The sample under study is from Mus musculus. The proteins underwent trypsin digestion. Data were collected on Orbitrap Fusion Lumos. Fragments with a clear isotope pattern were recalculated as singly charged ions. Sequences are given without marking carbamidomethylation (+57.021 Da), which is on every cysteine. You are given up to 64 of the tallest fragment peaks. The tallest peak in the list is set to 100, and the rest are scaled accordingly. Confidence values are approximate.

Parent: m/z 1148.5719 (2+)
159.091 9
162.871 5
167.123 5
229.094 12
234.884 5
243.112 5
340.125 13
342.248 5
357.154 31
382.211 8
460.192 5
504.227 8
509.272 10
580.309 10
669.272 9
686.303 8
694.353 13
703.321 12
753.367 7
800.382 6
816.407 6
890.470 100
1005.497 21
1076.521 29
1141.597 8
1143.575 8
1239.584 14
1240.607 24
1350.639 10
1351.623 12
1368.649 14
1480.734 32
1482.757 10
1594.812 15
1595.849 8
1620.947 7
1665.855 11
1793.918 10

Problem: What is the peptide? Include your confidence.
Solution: NNQFQALLQYADPVNAQYAK (confidence 99%)

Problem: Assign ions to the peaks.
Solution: 509.27 = y4, 580.31 = y5 +A, 694.35 = y6 +N, 890.47 = y8 +PV, 1005.50 = y9 +D, 1076.52 = y10 +A, 1239.58 = y11 +Y, 1480.73 = y13 +LQ, 229.09 = b2 +NN, 357.15 = b3 +Q, 504.23 = b4 +F, 703.32 = b6 +QA, 816.41 = b7 +L, 1350.64 = y12-NH3, 340.13 = b3-NH3, 382.21 = internal PVNA

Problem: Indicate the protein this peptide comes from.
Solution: Polypyrimidine tract-binding protein 3 (Ptbp3, Q8BHD7), residues 188 to 207.